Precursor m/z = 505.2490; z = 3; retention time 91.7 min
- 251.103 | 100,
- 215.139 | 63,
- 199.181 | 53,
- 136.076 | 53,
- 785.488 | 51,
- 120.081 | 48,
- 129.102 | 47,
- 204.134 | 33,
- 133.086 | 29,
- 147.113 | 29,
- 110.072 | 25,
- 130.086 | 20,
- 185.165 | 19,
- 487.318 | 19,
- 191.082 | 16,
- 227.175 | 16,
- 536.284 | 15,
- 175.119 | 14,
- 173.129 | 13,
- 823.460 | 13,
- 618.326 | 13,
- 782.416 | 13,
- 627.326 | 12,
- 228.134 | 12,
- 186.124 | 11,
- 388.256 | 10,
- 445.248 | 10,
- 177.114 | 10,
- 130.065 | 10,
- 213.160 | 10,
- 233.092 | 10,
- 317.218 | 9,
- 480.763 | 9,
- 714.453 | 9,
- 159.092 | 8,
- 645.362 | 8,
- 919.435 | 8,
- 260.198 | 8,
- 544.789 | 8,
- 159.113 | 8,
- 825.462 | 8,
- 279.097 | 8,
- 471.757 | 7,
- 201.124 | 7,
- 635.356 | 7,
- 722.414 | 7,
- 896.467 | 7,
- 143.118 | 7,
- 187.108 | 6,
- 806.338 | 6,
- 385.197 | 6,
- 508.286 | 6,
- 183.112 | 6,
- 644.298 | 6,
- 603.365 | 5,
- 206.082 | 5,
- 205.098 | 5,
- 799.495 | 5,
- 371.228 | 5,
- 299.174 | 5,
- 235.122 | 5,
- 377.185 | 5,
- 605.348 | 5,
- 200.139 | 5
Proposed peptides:
* DYFGAHTYELLGK [very high]
Molecular formula: C71H100N16O21; Monoisotopic mass: 1512.7249 Da; Protein's organism: Tenebrio molitor; Neutral mass: 1512.725 Da; Order taken from the database: D1-Y2, G4-A5, Y8-L10
Ions assigned:
m/z 110.072: imm H
m/z 120.081: imm F
m/z 129.102: y1-H2O
m/z 130.086: y1-NH3
m/z 136.076: imm Y
m/z 147.113: y1
m/z 159.113: y3++
m/z 186.124: y2-H2O
m/z 187.108: y2-NH3
m/z 199.181: LL-CO internal
m/z 204.134: y2
m/z 205.098: FG internal
m/z 227.175: LL internal
m/z 251.103: a2
m/z 279.097: b2
m/z 317.218: y3
m/z 471.757: y8-H2O++
m/z 480.763: y8++
m/z 536.284: y10-NH3++
m/z 544.789: y10++
m/z 618.326: y11++
m/z 722.414: y6
m/z 823.460: y7

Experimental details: Material from Tenebrio molitor was analysed. Experimental condition: material: ovary; time: 1 days post-eclosion. The proteins underwent trypsin digestion. Fragmentation: HCD; instrument: Q Exactive HF.